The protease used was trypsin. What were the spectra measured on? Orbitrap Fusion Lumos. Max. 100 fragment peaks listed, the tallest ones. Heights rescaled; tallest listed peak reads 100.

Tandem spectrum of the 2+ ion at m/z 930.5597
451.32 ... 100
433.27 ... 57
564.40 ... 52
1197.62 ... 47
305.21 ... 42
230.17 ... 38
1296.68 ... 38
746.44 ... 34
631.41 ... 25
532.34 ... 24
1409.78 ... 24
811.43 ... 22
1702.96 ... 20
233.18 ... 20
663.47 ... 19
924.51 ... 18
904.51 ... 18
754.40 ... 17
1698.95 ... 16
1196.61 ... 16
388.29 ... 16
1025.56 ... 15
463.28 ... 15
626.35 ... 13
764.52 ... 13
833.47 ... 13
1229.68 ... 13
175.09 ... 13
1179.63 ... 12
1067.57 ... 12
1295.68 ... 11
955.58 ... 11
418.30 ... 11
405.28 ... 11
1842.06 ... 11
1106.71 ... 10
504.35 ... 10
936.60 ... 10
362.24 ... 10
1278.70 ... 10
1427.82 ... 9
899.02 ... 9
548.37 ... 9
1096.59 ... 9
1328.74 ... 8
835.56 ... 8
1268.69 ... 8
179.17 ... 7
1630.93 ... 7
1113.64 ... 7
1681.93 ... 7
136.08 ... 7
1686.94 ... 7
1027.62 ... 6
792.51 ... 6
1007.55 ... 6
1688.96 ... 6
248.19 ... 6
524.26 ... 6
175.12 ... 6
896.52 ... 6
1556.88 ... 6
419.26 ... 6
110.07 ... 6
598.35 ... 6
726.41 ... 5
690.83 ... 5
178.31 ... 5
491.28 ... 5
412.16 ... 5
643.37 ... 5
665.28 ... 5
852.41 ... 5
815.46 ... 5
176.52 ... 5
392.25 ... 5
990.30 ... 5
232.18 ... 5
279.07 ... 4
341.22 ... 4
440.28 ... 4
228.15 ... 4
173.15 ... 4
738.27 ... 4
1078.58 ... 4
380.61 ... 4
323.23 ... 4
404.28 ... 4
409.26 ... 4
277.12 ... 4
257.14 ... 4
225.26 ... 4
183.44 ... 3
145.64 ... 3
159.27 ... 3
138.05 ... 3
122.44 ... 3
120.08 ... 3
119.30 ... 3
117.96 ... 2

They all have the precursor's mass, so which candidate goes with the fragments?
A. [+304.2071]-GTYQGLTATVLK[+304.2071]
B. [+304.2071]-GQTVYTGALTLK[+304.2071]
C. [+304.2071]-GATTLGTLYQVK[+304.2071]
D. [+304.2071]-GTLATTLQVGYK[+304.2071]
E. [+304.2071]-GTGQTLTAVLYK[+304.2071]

Option A. Number of matched b and y ions: 15 for A, 4 for B, 5 for C, 4 for D and 4 for E.

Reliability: secure
Peak annotations: 451.32 is y1, 564.40 is y2, 663.47 is y3, 764.52 is y4, 835.56 is y5, 936.60 is y6, 1106.71 is y8, 362.24 is b1, 463.28 is b2, 626.35 is b3, 754.40 is b4, 811.43 is b5, 924.51 is b6, 1025.56 is b7, 1096.59 is b8, 1007.55 is b7-H2O, 1078.58 is b8-H2O, 1179.63 is b9-H2O, 1278.70 is b10-H2O, 598.35 is a3, 726.41 is a4, 896.52 is a6, 136.08 is immonium Y, 305.21 is cleaved tag